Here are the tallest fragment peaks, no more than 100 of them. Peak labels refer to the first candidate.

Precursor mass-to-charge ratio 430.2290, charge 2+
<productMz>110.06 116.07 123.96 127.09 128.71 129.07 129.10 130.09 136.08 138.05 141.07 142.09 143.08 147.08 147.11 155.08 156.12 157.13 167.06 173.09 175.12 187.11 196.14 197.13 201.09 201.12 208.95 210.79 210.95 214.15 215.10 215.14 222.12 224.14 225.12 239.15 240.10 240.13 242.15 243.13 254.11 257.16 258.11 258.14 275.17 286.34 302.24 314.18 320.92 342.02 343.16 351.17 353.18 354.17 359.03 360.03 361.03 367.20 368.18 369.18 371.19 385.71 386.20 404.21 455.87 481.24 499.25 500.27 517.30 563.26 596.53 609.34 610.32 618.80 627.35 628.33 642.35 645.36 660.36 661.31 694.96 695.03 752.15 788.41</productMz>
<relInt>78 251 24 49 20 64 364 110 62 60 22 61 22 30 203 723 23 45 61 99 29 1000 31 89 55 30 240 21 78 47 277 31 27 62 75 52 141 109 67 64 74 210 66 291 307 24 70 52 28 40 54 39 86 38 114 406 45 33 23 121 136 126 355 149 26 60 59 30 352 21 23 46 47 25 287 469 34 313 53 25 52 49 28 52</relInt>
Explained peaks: y1 = 147.11, y2 = 275.17, y3 = 404.21, y4 = 517.30, y5 = 645.36, y6 = 788.41, b2 = 215.10, b3 = 343.16, y1-H2O = 129.10, y1-NH3 = 130.09, y2-H2O = 257.16, y2-NH3 = 258.14, y3-H2O = 386.20, y4-NH3 = 500.27, y5-H2O = 627.35, y5-NH3 = 628.33, y5-H2O++ = 314.18, y6-H2O++ = 385.71, a2 = 187.11, internal QL-CO = 214.15, internal LE-CO = 215.14, internal LE-H2O = 225.12, internal EQ-H2O = 240.10, internal QL = 242.15, internal LE = 243.13, internal EQ = 258.11, internal QLE-H2O = 353.18, internal QLE = 371.19, internal QLEQ = 499.25
Peptide call: AE[Methyl]QLEQK - 0.90
Elemental formula: C36H62N10O14; Theoretical neutral mass: 858.4447 Da; Explained intensity: 59%; Bonds covered: 6 of 6; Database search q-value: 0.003; Observed mass: 858.443 Da; Residues whose order the peaks leave open: none

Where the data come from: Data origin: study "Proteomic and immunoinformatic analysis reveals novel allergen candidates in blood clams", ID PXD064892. Proteomic and immunoinformatic screening of two blood clam species (Anadara broughtonii and Tegillarca granosa) for novel allergen candidates. Clam proteins were separated on 2D gels, IgE-reactive spots detected with sera from shrimp-sensitized individuals were excised and identified by LC-MS/MS, and whole extracts were profiled in solution. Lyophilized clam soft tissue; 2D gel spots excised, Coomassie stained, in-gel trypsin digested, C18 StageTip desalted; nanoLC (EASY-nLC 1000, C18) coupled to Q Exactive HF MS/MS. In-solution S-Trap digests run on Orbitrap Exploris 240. Cleavage enzyme: trypsin. The data come from Orbitrap Exploris 240.